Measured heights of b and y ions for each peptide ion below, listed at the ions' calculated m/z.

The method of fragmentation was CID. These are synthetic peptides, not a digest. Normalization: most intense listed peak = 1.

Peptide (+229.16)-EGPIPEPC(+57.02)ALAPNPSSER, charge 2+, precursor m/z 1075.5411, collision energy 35
- 359.213=0.11 "b1"
- 416.234=0.09 "b2"
- 485.751=0.01 "y9 2+"
- 513.287=0.12 "b3"
- 575.278=0.10 "y5"
- 626.371=0.56 "b4"
- 649.812=0.05 "y12 2+"
- 689.321=0.02 "y6"
- 723.424=0.02 "b5"
- 762.859=0.05 "y14 2+"
- 786.374=0.47 "y7"
- 852.466=0.54 "b6"
- 857.411=0.28 "y8"
- 896.438=0.04 "y17 2+"
- 949.519=0.02 "b7"
- 970.495=0.10 "y9"
- 1041.532=0.08 "y10"
- 1109.550=0.04 "b8"
- 1180.587=0.09 "b9"
- 1201.563=0.03 "y11"
- 1293.671=0.22 "b10"
- 1298.616=0.93 "y12"
- 1364.708=0.32 "b11"
- 1427.658=0.04 "y13"
- 1524.711=1.00 "y14"
- 1575.804=0.08 "b13"
- 1637.795=0.02 "y15"
- 1734.848=0.07 "y16"
- 1791.869=0.18 "y17"
- 1975.963=0.05 "b17"

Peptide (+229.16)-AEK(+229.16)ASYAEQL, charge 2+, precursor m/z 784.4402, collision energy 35
- 301.207=0.01 "b1"
- 430.250=0.07 "b2"
- 473.292=0.04 "b5 2+"
- 554.824=0.16 "b6 2+"
- 590.342=0.22 "b7 2+"
- 654.864=0.65 "b8 2+"
- 710.336=0.02 "y6"
- 718.893=1.00 "b9 2+"
- 858.545=0.03 "b4"
- 945.577=0.03 "b5"
- 1108.640=0.04 "b6"
- 1138.631=0.04 "y8"
- 1179.677=0.04 "b7"
- 1267.673=0.02 "y9"
- 1308.720=0.06 "b8"

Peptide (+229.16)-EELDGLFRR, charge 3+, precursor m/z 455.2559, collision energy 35
- 175.119=0.03 "y1"
- 239.648=0.02 "y3 2+"
- 296.190=0.01 "y4 2+"
- 324.701=1.00 "y5 2+"
- 331.220=0.01 "y2"
- 359.213=0.02 "b1"
- 382.214=0.01 "y6 2+"
- 438.756=0.11 "y7 2+"
- 478.288=0.02 "y3"
- 488.255=0.07 "b2"
- 503.277=0.02 "y8 2+"
- 591.373=0.05 "y4"
- 595.324=0.06 "b8 2+"
- 601.339=0.03 "b3"
- 716.366=0.35 "b4"
- 773.388=0.03 "b5"

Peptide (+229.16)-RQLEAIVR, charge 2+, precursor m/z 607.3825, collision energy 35
- 175.119=0.11 "y1"
- 229.658=0.15 "y4 2+"
- 274.187=0.04 "y2"
- 294.179=0.01 "y5 2+"
- 350.721=0.01 "y6 2+"
- 378.732=0.09 "b4 2+"
- 386.271=0.21 "b1"
- 387.271=0.09 "y3"
- 414.751=0.14 "y7 2+"
- 458.309=1.00 "y4"
- 470.793=0.29 "b6 2+"
- 514.330=0.20 "b2"
- 520.327=0.39 "b7 2+"
- 587.351=0.49 "y5"
- 627.414=0.10 "b3"
- 700.435=0.12 "y6"
- 756.457=0.61 "b4"
- 827.494=0.10 "b5"
- 828.494=0.42 "y7"
- 940.578=0.17 "b6"
- 1039.646=0.59 "b7"

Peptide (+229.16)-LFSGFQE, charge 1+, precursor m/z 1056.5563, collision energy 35
- 343.254=0.70 "b1"
- 423.187=0.02 "y3"
- 480.209=0.01 "y4"
- 490.323=0.94 "b2"
- 567.241=0.09 "y5"
- 577.355=0.62 "b3"
- 634.376=0.81 "b4"
- 714.309=0.11 "y6"
- 781.445=1.00 "b5"
- 909.503=0.60 "b6"

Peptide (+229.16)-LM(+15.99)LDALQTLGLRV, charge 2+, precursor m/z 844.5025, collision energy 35
- 343.254=0.20 "b1"
- 444.293=0.10 "y4"
- 557.377=0.20 "y5"
- 658.425=0.10 "y6"
- 718.401=0.40 "b4"
- 785.963=0.90 "b12 2+"
- 786.483=0.40 "y7"
- 789.438=0.10 "b5"
- 970.604=1.00 "y9"
- 1085.631=0.20 "y10"
- 1345.751=0.10 "y12"

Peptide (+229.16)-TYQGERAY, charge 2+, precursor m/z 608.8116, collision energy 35
- 182.081=0.03 "y1"
- 253.118=0.07 "y2"
- 269.635=0.02 "y4 2+"
- 298.145=0.02 "y5 2+"
- 331.218=0.16 "b1"
- 409.219=0.47 "y3"
- 443.706=0.02 "y7 2+"
- 482.756=1.00 "b6 2+"
- 494.281=0.24 "b2"
- 518.275=0.56 "b7 2+"
- 538.262=0.04 "y4"
- 595.283=0.18 "y5"
- 622.340=0.36 "b3"
- 679.361=0.15 "b4"
- 723.342=0.11 "y6"
- 808.404=0.68 "b5"
- 886.405=0.30 "y7"

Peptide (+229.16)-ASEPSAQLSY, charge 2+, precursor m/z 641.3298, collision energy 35
- 269.113=0.36 "y2"
- 301.207=0.29 "b1"
- 382.197=0.29 "y3"
- 510.256=0.29 "y4"
- 517.282=0.64 "b3"
- 581.293=0.14 "y5"
- 668.325=0.14 "y6"
- 701.367=0.14 "b5"
- 765.378=0.43 "y7"
- 772.404=0.43 "b6"
- 900.462=1.00 "b7"
- 981.452=0.36 "y9"
- 1013.547=1.00 "b8"

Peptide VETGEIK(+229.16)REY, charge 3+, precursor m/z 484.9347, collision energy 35
- 182.081=0.02 "y1"
- 229.118=0.17 "b2"
- 330.166=0.03 "b3"
- 412.745=0.03 "y4 2+"
- 467.225=0.15 "y3"
- 469.287=0.06 "y5 2+"
- 533.808=0.03 "y6 2+"
- 562.319=0.16 "y7 2+"
- 571.840=0.02 "b8 2+"
- 612.843=1.00 "y8 2+"
- 636.361=0.07 "b9 2+"
- 677.364=0.09 "y9 2+"